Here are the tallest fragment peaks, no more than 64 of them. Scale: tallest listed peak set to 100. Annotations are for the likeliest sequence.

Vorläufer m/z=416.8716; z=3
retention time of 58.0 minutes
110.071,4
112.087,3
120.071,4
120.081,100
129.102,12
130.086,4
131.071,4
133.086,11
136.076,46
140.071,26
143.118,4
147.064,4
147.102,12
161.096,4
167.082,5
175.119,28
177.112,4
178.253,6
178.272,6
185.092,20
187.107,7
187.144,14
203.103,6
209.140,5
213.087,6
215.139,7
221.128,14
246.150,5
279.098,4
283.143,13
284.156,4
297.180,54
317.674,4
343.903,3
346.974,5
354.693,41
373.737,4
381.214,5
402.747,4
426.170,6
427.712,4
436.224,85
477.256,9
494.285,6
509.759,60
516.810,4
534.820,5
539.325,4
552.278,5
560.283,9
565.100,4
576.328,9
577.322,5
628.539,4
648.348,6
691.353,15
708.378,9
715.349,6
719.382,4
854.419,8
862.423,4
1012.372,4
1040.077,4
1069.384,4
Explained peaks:
- immonium R-NH3, 112.09
- immonium F, 120.08
- immonium Y, 136.08
- y1, 175.12
- a2, 203.10
- b2-H2O, 213.09
- internal-YD, 279.10
- y4²⁺, 297.18
- y5²⁺, 354.69
- y6-NH3²⁺, 427.71
- y6²⁺, 436.22
- y3-NH3, 477.26
- y3, 494.29
- y7²⁺, 509.76
- y8²⁺, 560.28
- y4-NH3, 576.33
- y5-NH3, 691.35
- y5, 708.38
- y6-NH3, 854.42
Putative peptide: ETFYDVYRR
Posterior probability: 99%
Formula: C57H81N15O17; Calculated mass: 1247.5935 Da; Precursor mass error: -0.4 ppm; Explained intensity: 64%; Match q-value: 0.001; Protein match: Ubiquinol-cytochrome c reductase complex assembly factor 5 (UQCC5, Q8WVI0); Protein's organism: Homo sapiens; Observed mass: 1247.593 Da; Residues whose order the peaks leave open: Y7-R8

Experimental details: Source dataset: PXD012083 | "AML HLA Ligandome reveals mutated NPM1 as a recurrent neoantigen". Sample from Homo sapiens. Proteolytic digestion was not part of the sample preparation. Dissociation method: HCD.